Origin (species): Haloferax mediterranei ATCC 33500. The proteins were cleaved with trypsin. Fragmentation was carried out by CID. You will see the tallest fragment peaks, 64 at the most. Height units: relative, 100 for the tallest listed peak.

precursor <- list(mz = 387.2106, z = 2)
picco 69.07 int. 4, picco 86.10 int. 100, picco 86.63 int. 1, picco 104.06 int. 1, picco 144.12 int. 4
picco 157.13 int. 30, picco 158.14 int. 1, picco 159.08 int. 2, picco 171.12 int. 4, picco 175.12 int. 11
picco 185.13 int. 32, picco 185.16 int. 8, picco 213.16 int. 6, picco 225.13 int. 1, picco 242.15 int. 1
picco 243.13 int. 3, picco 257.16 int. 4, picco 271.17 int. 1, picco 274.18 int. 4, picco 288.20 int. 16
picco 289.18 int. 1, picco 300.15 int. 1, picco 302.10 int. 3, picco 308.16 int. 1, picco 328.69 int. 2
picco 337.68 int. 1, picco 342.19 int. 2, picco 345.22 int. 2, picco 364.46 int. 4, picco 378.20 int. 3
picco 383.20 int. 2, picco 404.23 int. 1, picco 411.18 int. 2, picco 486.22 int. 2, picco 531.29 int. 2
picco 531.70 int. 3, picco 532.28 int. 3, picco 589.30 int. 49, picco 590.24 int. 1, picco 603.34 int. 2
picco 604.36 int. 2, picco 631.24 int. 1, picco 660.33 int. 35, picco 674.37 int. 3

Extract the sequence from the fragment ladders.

A neutral mass of 772.407 Da follows from the precursor at m/z 387.2106 with charge 2+.

The y series goes from the C-terminus, and its starting value is water plus a proton (19.018):
y1 175.12: +156.10 = R
y2 288.20: +113.08 = L/I
y4 532.28: +244.08 = perhaps D + E, or M(+15.99) + P (order unknown)
y5 589.30: +57.02 = G
y6 660.33: +71.03 = A
Last y ion to MH+: 113.08 = L/I

b series read N-terminus first; origin at a proton (1.007):
b2 185.13: +184.12 = perhaps A + L/I (order unknown)
b3 242.15: +57.02 = G
b5 486.22: +244.07 = perhaps D + E, or M(+15.99) + P (order unknown)
How far from the last b ion to MH+ minus water? 269.18 = perhaps L/I + R (order unknown)

The steps fix LAG[244.07 Da]LR, where a mass stands for residues that they leave open. L is written for L/I.

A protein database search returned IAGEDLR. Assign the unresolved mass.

244.07 = ED (calculated 244.070)
Whole peptide: calculated 772.408 Da, measured 772.407.

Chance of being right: 95%
Peak labels: immonium L/I = 86.10; a2+ = 157.13; y1+ = 175.12; b2+ = 185.13; b3+ = 242.15; y2+ = 288.20; int. GED = 302.10; p-H2O++ = 378.20; b5+ = 486.22; y4+ = 532.28; y5+ = 589.30; y6+ = 660.33